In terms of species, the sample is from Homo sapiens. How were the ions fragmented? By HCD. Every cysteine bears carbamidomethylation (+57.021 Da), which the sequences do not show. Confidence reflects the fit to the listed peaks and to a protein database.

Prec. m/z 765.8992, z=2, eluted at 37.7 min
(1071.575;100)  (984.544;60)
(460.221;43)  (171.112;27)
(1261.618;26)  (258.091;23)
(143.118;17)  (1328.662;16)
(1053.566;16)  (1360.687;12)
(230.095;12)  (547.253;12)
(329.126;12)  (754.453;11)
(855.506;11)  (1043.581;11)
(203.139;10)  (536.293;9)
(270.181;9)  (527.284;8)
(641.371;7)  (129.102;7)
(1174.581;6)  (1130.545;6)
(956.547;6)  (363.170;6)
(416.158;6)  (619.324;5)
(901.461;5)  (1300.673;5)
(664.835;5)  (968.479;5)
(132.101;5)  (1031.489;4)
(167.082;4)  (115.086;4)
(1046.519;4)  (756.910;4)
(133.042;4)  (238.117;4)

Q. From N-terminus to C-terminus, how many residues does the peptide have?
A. It has 14 residues.

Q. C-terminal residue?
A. Leucine or isoleucine, written L/I.

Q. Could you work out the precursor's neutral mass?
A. It is 1529.784 Da, since (m/z − 1.00728) × 2 gives that value.

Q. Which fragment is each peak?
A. 132.101 [y1 +L]; 203.139 [y2 +A]; 363.170 [y3 +C]; 460.221 [y4 +P]; 547.253 [y5 +S]; 1046.519 [y9]; 1174.581 [y10 +Q]; 1261.618 [y11 +S]; 1360.687 [y12 +V]; 171.112 [b2 +AV]; 270.181 [b3 +V]; 641.371 [b6 +SQR]; 754.453 [b7 +L]; 855.506 [b8 +T]; 984.544 [b9 +E]; 1071.575 [b10 +S]; 536.293 [b10 2+]; 1328.662 [b12 +PC]; 664.835 [b12 2+]; 1053.566 [b10-H2O]; 527.284 [b10-H2O 2+]; 143.118 [a2]; 956.547 [a9]; 1043.581 [a10]; 1300.673 [a12]; 230.095 [internal PC-CO]; 258.091 [internal PC]; 329.126 [internal PCA]; 416.158 [internal SPCA]; 133.042 [Imm-C(cam)]

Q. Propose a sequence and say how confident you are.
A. AVVSQRLTESPCAL (confidence 99%)

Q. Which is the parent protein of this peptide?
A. Endoplasmin (HSP90B1, P14625), residues 634 to 647.

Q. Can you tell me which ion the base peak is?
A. The peak at m/z 1071.575 is b10: the first 10 residues (AVVSQRLTES), charge 1+.